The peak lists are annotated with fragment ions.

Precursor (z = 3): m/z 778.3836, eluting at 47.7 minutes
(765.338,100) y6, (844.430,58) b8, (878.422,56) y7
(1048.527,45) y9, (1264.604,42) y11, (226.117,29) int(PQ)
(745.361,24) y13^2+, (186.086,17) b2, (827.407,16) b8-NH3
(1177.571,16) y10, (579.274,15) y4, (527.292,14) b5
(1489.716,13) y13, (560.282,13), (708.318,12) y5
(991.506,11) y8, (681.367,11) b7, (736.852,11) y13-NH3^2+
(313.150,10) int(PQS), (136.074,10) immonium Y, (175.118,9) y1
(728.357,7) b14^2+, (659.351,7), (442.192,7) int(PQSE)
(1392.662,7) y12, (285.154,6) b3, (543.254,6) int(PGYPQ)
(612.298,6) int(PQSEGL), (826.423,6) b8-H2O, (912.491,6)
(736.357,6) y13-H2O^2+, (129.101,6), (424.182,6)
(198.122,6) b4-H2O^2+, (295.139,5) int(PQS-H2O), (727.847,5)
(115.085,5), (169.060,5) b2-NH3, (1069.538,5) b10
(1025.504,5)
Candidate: GQVKNPGYPQSEGLLGEC[+57.0215]MIR - 99%
Elemental formula: C99H161N29O32S2; Calculated monoisotopic mass: 2332.1304 Da; Precursor error: -0.6 ppm; Cleavages seen: 15 of 20; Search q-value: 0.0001; Measured neutral mass: 2332.129 Da

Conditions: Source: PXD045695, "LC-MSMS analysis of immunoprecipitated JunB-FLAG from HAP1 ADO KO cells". The sample was taken from Homo sapiens. Sample details: strain: HAP1; material: cells; genotype: ADO knockout, transfected with JUNB-FLAG plasmid; health: chronic myelogenous leukemia derived cell line; treatment: non-targeting control siRNA; dose: 25 nM siRNA; medium: IMDM; extract: JUNB-FLAG immunoprecipitation (Flag-Trap), Arg-C digest. MS2 spectra: HCD, acquired on Orbitrap Eclipse.